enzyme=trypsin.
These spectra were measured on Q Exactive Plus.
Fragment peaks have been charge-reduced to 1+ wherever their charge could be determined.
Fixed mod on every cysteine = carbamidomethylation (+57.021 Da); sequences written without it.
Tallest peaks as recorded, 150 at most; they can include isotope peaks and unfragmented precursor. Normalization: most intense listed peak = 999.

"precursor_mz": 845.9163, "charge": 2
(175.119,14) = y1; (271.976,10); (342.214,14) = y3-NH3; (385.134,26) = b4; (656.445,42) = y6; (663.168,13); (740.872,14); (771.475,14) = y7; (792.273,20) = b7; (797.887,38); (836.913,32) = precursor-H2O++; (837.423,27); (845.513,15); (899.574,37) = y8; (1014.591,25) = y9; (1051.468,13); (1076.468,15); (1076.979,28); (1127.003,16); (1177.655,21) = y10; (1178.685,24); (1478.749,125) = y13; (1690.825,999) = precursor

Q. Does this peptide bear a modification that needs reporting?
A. No, nothing to report.

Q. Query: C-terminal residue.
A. Arginine, R.

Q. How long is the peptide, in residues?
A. The peptide is 15 residues long.

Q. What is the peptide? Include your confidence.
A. PDGDEYDKDIALAIR (0.99)

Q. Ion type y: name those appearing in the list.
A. y1, y6, y7, y8, y9, y10 and y13.

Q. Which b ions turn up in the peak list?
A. b4 and b7.

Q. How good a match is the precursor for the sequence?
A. The error is -1.7 ppm, given a calculated m/z of 845.9178.